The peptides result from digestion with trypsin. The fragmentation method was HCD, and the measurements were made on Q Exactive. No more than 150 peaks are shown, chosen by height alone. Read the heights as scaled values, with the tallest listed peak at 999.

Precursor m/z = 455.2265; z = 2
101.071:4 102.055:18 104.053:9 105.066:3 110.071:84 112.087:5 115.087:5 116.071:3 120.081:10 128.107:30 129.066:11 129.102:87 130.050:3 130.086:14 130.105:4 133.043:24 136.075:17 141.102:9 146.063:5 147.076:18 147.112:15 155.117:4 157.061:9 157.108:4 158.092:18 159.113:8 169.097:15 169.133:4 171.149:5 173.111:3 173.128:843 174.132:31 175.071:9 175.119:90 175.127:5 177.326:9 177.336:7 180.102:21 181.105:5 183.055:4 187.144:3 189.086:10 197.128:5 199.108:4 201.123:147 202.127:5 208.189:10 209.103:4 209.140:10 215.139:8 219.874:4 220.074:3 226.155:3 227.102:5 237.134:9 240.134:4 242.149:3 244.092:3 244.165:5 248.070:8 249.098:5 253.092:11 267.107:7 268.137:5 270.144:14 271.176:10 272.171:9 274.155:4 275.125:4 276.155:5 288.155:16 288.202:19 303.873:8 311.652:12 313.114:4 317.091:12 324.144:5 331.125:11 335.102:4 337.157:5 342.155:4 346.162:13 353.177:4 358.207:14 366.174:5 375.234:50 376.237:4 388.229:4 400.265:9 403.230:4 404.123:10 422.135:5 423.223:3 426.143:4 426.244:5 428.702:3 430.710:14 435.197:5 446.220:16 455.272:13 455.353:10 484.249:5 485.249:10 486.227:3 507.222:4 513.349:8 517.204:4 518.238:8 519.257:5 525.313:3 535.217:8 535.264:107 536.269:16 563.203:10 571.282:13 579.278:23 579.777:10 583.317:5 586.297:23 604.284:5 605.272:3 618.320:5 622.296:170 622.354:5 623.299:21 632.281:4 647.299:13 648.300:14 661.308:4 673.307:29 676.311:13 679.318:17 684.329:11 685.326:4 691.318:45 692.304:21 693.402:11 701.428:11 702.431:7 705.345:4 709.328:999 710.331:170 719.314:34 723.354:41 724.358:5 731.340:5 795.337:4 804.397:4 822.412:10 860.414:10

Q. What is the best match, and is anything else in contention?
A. SLSSC(cam)SLR [99%]

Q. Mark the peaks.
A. 112.087 = immonium R-NH3, 133.043 = immonium C(cam), 147.076 = int(SS-CO), 157.061 = int(SS-H2O), 157.108 = y1-H2O, 158.092 = y1-NH3, 173.128 = a2, 174.132 = a2 13C, 175.071 = int(SS), 175.119 = y1, 201.123 = b2, 202.127 = b2 13C, 220.074 = int(SC(cam)-CO), 248.070 = int(SC(cam)), 268.137 = y4++, 270.144 = b3-H2O, 271.176 = y2-NH3, 288.155 = b3, 288.202 = y2, 311.652 = y5++, 317.091 = int(SSC(cam)-H2O), 335.102 = int(SSC(cam)), 346.162 = y6-H2O++, 358.207 = y3-NH3, 375.234 = y3, 376.237 = y3 13C, 422.135 = int(SSC(cam)S), 446.220 = precursor-H2O++, 507.222 = a5, 517.204 = b5-H2O, 518.238 = y4-NH3, 535.217 = b5, 535.264 = y4, 536.269 = y4 13C, 604.284 = y5-H2O, 605.272 = y5-NH3, 622.296 = y5, 623.299 = y5 13C, 691.318 = y6-H2O, 692.304 = y6-NH3, 709.328 = y6, 710.331 = y6 13C, 804.397 = y7-H2O, 822.412 = y7

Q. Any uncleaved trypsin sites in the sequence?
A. No site was missed.

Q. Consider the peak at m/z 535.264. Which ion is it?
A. The m/z 535.264 peak is y4, meaning the last 4 residues (CSLR), charge 1+.